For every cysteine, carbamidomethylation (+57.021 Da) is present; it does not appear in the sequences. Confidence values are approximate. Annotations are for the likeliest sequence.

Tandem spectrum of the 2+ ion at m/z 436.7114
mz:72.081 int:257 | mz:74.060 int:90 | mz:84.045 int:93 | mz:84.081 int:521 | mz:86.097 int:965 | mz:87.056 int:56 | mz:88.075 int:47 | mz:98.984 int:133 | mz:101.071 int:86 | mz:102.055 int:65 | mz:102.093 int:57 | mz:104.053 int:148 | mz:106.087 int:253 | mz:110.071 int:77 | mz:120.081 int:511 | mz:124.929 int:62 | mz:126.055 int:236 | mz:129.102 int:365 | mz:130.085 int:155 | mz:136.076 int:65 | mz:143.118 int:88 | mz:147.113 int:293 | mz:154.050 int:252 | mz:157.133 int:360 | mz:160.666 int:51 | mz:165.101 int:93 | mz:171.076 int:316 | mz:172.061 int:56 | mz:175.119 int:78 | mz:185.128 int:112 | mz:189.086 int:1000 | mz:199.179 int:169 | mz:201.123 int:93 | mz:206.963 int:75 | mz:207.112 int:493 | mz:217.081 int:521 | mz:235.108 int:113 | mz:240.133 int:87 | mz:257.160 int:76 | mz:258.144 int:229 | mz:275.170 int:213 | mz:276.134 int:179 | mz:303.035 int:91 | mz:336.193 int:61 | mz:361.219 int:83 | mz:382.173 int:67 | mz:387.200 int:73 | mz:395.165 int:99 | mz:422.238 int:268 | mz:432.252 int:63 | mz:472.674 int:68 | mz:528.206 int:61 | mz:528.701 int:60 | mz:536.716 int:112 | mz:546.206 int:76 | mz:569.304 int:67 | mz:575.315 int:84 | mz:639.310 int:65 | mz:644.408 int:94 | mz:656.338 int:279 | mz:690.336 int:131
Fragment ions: 189.09 = a2+, 217.08 = b2+, 84.08 = Imm-K-NH3, 120.08 = Imm-F, 129.10 = y1-H2O+, 147.11 = y1+, 656.34 = y5+, 422.24 = y3+, 258.14 = y2-NH3+, 275.17 = y2+, 130.09 = y1-NH3+, 84.05 = Imm-E-H2O, 101.07 = Imm-Q, 257.16 = y2-H2O+, 382.17 = int. SFF, 569.30 = y4+, 102.06 = Imm-E, 639.31 = y5-NH3+
Assignment: SESFFQK
Estimated probability: 99%
Mods: none
Explained intensity: 44%
Cleavages seen: 5 of 6
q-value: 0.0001
Stretches of unproven order: S1-E2

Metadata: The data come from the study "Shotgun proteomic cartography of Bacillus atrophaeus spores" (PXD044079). The specimen is from Bacillus atrophaeus ATCC 9372. Experimental condition: strain: ATCC 9372; material: spores; extract: SDS-PAGE single band, trypsin digest. The protease used was trypsin. Instrument | Q Exactive HF.